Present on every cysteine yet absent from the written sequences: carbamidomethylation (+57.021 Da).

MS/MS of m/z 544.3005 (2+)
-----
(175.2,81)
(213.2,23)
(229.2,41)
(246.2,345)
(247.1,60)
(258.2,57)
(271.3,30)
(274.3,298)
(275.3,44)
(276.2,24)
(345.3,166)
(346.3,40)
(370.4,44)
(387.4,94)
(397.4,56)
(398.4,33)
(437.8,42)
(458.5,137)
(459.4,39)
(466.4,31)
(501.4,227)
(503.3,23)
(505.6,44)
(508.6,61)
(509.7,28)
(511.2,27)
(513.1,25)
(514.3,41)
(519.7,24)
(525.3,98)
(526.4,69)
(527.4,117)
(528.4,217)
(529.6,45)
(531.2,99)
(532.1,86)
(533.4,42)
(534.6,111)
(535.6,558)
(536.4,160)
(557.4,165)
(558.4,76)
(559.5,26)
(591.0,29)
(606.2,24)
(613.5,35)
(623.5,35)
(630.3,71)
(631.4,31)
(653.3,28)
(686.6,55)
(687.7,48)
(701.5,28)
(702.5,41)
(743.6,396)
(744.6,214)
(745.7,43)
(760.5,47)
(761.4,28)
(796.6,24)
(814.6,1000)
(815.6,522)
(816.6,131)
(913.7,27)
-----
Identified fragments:
175.2 → y1
387.4 → y3
458.5 → y4
557.4 → y5
743.6 → y7
814.6 → y8
345.3 → b3
531.2 → b5
630.3 → b6
701.5 → b7
913.7 → b9
370.4 → y3-NH3
246.2 → a2
503.3 → a5
274.3 → b2 or y2
535.6 → precursor-H2O++
459.4 → y4 iso1
558.4 → y5 iso1
631.4 → b6 iso1
744.6 → y7 iso1
815.6 → y8 iso1
Proposed peptide: CIAGEVAIVR
Confidence: high
Not ruled out: none in contention
Modified residues: only the fixed ones
Chemical formula: C46H82N14O14S
Calculated monoisotopic mass: 1086.5856 Da
Backbone bonds with an ion: 6 of 9
Protein match: DmX-like protein 2 (Dmxl2, Q8BPN8)
Residues: 1373-1382
Observed mass: 1086.586 Da
Residues the ladder does not order: C1-I2, G4-E5, I8-V9

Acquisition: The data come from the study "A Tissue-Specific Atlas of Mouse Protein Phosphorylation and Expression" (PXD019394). This one is from Mus musculus. Sample conditions: run type: fraction series; material: brain; extract: whole proteome, in-gel tryptic digest; fraction: 2. Digestion enzyme: trypsin. Spectra were acquired by CID fragmentation; the instrument was LTQ Orbitrap. Low-resolution MS/MS; allow 0.5 m/z on fragment masses.